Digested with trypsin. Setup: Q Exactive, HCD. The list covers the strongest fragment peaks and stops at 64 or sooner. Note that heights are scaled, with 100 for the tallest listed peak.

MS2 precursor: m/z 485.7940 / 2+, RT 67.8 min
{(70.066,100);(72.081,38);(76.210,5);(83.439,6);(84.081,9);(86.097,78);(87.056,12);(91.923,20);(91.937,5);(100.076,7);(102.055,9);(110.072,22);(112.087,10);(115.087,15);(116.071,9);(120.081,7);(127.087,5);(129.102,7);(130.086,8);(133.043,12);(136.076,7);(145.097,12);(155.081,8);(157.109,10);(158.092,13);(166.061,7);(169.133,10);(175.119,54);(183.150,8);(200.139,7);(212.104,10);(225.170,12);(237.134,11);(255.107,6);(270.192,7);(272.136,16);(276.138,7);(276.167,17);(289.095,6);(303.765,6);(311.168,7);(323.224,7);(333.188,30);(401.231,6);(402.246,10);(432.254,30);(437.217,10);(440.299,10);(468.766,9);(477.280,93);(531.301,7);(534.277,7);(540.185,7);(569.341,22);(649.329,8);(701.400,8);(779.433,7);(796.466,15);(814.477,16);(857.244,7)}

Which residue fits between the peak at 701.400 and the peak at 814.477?
The spacing comes out at 113.077. That corresponds to leucine or isoleucine (L/I), residue mass 113.084.

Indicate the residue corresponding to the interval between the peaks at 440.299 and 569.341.
The spacing of 129.042 matches glutamate (E), whose residue mass is 129.043.

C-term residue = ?
Arginine (R).

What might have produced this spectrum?
RLGIEINR, 95%

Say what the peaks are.
477.28: precursor-17^2+ | 86.10: immonium L/I | 175.12: y1 | 569.34: b5 | 276.17: b5-18^2+ | 814.48: y7 | 272.14: y2-17 | 796.47: b7 | 158.09: y1-17 | 87.06: immonium N | 112.09: immonium R-17 | 157.11: y1-18 | 402.25: y3 | 440.30: b4 | 102.06: immonium E | 701.40: y6 | 779.43: b7-17 | 270.19: b2

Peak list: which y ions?
y1, y3, y6 and y7.

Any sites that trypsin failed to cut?
Total missed: 1 (after R1).

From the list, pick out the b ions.
b2, b4, b5 and b7.